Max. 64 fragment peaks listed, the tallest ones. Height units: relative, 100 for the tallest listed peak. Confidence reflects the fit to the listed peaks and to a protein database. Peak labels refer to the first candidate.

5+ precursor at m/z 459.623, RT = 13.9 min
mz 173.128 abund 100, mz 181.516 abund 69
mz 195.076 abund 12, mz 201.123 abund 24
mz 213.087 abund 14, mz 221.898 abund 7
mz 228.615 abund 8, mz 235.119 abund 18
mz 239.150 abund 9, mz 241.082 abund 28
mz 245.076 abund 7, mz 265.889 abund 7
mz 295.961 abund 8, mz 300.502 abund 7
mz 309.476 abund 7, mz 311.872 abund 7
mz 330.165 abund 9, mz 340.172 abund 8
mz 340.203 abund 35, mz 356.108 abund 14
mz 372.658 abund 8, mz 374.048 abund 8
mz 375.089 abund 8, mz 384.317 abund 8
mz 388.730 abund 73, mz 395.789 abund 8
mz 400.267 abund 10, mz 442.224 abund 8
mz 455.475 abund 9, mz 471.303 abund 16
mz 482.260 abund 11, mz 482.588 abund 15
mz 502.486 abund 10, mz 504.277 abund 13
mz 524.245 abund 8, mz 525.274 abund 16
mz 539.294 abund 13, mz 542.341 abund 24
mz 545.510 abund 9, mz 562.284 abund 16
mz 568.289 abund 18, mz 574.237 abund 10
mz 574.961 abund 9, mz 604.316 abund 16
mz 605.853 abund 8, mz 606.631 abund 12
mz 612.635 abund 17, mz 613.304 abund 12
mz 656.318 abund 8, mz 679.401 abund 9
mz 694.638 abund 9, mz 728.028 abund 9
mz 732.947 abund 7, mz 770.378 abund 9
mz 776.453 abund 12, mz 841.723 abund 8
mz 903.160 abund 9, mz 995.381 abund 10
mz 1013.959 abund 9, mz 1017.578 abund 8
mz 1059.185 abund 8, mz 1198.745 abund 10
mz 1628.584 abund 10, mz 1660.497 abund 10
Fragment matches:
- 400.27: y3
- 471.30: y4
- 542.34: y5
- 679.40: y6
- 340.20: y6++
- 776.45: y7
- 388.73: y7++
- 539.29: y10++
- 612.64: y16+++
- 201.12: b2
- 330.17: b3
- 574.24: b5
- 173.13: a2
Putative peptide: TVEEDEEQKEATEPHAAKPR (firm)
Mods: none; Monoisotopic mass: 2293.0822 Da; Explained intensity: 38%; Cleavages seen: 10 of 19; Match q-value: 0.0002; Measured neutral mass: 2293.079 Da; Order taken from the database: T1-V2, E6-E10, A11-E13, K18-R20

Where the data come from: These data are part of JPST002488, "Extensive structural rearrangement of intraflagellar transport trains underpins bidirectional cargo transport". Organism: Chlamydomonas reinhardtii. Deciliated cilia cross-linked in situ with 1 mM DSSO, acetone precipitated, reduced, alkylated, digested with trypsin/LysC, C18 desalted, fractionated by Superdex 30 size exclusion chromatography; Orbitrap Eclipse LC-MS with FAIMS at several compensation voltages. Sample conditions: strain: CC-4422 (dhc1b-3, mt+); genotype: dhc1b-3 temperature-sensitive dynein-2 heavy chain mutant; material: cilia; treatment: 34 °C for 10 hours, in situ DSSO cross-linking; medium: Tris-acetate-phosphate (TAP); extract: DSSO cross-linked peptides, size exclusion chromatography fraction; fraction: SEC C4. enzyme=trypsin. The mass spectrometer was Orbitrap Eclipse.